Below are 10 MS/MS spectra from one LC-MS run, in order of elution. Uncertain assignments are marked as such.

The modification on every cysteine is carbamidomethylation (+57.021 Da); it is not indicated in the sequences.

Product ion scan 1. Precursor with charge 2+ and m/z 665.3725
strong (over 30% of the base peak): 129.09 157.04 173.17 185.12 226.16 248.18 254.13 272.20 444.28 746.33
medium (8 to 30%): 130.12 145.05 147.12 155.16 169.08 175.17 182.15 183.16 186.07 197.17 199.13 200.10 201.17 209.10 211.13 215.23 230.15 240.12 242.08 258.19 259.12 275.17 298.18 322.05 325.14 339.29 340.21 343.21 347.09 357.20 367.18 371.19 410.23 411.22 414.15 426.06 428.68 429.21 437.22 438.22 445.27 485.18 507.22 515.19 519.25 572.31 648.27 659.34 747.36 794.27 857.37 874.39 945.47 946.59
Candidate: LASLAQSSGAPVTK
Estimated probability: 99%
Precursor error: +0.4 ppm
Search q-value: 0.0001
Fragment annotation:
444.28 → y4
185.12 → b2
254.13 → b3-H2O
272.20 → b3
746.33 → y8
157.04 → a2
248.18 → y2
129.09 → y1-H2O
659.34 → y7
945.47 → y10
572.31 → y6
230.15 → y2-H2O
874.39 → y9
147.12 → y1
445.27 → y4+i
357.20 → a4
438.22 → b5-H2O
747.36 → y8+i
515.19 → y5
367.18 → b4-H2O
347.09 → y3
946.59 → y10+i

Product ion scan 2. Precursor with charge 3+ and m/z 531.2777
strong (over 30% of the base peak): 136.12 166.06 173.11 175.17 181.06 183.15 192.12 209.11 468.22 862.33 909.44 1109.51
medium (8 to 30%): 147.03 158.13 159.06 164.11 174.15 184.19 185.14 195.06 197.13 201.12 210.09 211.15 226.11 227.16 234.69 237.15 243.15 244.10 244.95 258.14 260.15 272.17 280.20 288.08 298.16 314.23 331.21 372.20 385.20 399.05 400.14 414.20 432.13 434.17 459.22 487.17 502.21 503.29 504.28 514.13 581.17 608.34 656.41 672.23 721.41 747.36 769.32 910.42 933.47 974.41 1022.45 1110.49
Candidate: AHPLSLGM(ox)LGMHGVR
Estimated probability: 99%
Precursor error: -0.6 ppm
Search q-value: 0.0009
Fragment annotation:
209.11 → b2
181.06 → a2
175.17 → y1
468.22 → y4
166.06 → y3²⁺
656.41 → y6
331.21 → y3
769.32 → y7
288.08 → b3-H2O
487.17 → y9²⁺
158.13 → y1-NH3
459.22 → y8²⁺
314.23 → y3-NH3
385.20 → y7²⁺
234.69 → y4²⁺

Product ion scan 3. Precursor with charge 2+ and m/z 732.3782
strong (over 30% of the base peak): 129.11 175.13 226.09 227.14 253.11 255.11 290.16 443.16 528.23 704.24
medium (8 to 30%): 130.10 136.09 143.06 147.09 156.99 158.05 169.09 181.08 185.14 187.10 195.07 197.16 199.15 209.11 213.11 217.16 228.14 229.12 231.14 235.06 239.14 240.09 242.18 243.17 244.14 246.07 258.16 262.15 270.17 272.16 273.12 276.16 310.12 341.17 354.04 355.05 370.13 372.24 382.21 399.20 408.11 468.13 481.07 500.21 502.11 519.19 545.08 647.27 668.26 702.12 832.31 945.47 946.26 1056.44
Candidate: FDKQLLNLSDDR
Estimated probability: 90%
Precursor error: +0.2 ppm
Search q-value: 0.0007
Fragment annotation:
175.13 → y1
290.16 → y2
158.05 → y1-NH3
945.47 → y8
273.12 → y2-NH3
832.31 → y7
519.19 → b4
272.16 → y2-H2O
502.11 → b4-NH3
235.06 → a2

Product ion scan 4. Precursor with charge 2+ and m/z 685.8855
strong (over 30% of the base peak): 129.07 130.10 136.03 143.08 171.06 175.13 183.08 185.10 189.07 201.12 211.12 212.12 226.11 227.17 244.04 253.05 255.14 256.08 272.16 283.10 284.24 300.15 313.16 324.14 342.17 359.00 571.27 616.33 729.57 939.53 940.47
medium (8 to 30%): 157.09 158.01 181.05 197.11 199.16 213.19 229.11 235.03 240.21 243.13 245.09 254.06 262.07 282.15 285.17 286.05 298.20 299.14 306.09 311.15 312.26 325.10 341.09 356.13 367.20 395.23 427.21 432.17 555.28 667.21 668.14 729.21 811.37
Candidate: TSENPLLALREK
Estimated probability: 90%
Precursor error: -0.1 ppm
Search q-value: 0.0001
Fragment annotation:
939.53 → y8
129.07 → y1-H2O
171.06 → b2-H2O
616.33 → y5
189.07 → b2
729.57 → y6
300.15 → b3-H2O
940.47 → y8+i
432.17 → b4 or y3

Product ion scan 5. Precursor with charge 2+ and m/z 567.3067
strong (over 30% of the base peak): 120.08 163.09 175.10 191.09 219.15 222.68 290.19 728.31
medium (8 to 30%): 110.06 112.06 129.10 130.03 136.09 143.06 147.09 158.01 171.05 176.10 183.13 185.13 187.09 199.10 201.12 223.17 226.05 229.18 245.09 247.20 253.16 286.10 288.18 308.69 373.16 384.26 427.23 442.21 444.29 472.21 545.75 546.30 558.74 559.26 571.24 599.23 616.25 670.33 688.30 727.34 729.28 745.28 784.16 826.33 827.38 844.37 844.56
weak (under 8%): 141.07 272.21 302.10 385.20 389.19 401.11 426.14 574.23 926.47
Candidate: FALIENRDR
Estimated probability: 95%
Precursor error: -0.1 ppm
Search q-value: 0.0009
Fragment annotation:
191.09 → a2
175.10 → y1
290.19 → y2
219.15 → b2
827.38 → b7-NH3
844.56 → b7
427.23 → b4-H2O
201.12 → b2-H2O
670.33 → b6-H2O
688.30 → b6
272.21 → y2-H2O
574.23 → b5

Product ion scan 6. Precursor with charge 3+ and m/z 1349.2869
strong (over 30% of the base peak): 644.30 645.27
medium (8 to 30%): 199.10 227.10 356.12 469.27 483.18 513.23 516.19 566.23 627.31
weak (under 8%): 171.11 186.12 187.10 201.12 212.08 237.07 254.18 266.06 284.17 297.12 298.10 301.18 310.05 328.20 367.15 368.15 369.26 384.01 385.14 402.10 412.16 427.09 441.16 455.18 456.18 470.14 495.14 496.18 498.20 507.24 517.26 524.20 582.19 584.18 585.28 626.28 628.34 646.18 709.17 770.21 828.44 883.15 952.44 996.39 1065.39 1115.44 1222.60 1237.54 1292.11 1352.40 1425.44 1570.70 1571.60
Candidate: TPEGQAPEEIIMDQHEEIEAVEPEASAEQVDPRDEK
Estimated probability: 60%
Fragment annotation:
644.30 → y5
645.27 → y5+i
199.10 → b2
513.23 → b5
627.31 → y5-NH3
566.23 → b6-H2O
626.28 → y5-H2O
584.18 → b6
328.20 → b3
171.11 → a2
628.34 → y5-NH3+i
310.05 → b3-H2O
385.14 → b4
495.14 → b5-H2O
1570.70 → y14
367.15 → b4-H2O

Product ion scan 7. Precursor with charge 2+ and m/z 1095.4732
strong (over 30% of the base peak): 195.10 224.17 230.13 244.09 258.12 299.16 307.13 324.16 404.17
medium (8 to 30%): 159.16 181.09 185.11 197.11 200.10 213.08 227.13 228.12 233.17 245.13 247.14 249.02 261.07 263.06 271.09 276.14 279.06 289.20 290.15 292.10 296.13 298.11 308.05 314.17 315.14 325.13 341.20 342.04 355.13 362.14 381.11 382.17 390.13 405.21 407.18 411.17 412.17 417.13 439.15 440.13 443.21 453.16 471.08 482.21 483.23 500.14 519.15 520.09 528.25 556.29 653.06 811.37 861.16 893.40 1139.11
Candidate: WHGFEGYAADQYFVDPCK
Estimated probability: 90%
Precursor error: +0.3 ppm
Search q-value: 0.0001
Fragment annotation:
404.17 → y3
324.16 → b2
307.13 → y2
405.21 → y3+i
519.15 → y4
381.11 → b3
500.14 → a4
289.20 → y2-H2O
528.25 → b4
296.13 → a2
520.09 → y4+i

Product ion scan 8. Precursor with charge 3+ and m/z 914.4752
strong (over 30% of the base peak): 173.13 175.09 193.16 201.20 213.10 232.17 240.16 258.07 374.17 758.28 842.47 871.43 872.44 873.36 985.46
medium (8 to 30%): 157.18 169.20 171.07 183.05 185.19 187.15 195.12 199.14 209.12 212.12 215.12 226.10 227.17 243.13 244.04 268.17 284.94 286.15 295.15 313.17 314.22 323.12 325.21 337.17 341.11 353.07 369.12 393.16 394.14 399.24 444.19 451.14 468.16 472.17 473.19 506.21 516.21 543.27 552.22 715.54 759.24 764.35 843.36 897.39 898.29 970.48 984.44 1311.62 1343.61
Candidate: IPADHMVLM(ox)AGFTAGNEKGELVVLGR
Estimated probability: 65%
Other contenders: IPADHM(ox)VLMAGFTAGNEKGELVVLGR (25%)
Same sequence; the site is what is uncertain.
Fragment annotation, taking the likeliest candidate:
175.09 → y1
173.13 → y3²⁺
193.16 → b2-H2O
232.17 → y2
842.47 → y8
183.05 → a2
215.12 → y2-NH3
764.35 → b7
444.19 → y4
970.48 → y9
506.21 → a5
516.21 → b5-H2O
157.18 → y1-H2O
543.27 → y5

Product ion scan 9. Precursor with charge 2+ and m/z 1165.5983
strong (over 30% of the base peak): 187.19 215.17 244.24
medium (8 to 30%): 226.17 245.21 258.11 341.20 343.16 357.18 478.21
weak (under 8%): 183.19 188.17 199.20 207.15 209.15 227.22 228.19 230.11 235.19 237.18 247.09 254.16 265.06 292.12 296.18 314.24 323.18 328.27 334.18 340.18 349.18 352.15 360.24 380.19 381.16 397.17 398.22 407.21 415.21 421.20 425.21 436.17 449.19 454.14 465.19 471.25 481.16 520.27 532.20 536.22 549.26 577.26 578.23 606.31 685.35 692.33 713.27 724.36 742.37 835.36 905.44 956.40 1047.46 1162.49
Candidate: TLLNDKGYQEVITYSFVDPK
Estimated probability: 90%
Precursor error: -0.9 ppm
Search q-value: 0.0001
Fragment annotation:
244.24 → y2
187.19 → a2
215.17 → b2
226.17 → y2-H2O
341.20 → y3-H2O
425.21 → b4-NH3
956.40 → y8
328.27 → b3
742.37 → b7
724.36 → b7-H2O
692.33 → y6
685.35 → b6
1162.49 → b10
905.44 → b8

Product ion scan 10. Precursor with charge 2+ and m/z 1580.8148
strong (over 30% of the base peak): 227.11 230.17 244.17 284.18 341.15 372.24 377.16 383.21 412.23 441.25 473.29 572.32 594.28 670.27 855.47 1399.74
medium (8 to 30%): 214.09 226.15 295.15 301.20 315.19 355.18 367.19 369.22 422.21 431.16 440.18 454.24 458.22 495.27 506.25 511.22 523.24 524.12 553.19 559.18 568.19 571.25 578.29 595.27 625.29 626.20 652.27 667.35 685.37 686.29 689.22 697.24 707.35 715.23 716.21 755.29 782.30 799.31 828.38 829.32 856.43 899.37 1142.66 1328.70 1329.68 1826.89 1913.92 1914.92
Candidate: TQFM(ox)GPEGVANVSLSNIAGESAEGLLVTKPK
Estimated probability: 90%
Precursor error: +0.9 ppm
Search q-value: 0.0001
Fragment annotation:
230.17 → b2
244.17 → y2
572.32 → y5
1399.74 → y14
855.47 → y8
227.11 → y2-NH3
473.29 → y4
377.16 → b3
372.24 → y3
685.37 → y6
1328.70 → y13
355.18 → y3-NH3
1142.66 → y11
506.25 → b4-H2O
226.15 → y2-H2O
553.19 → a5
856.43 → y8+i
1329.68 → y13+i
1826.89 → y18
667.35 → y6-H2O
1914.92 → y19+i
686.29 → y6+i
1913.92 → y19

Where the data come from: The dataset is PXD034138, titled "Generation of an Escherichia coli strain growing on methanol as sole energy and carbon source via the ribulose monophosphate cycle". Sample species: Escherichia coli. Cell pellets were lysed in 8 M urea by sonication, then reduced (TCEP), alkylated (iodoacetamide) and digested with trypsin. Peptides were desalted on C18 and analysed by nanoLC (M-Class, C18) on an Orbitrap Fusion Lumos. Experimental condition: material: cells. The protease used was trypsin. Acquired on Orbitrap Fusion Lumos. Expect fragment mass errors of up to 0.5 m/z.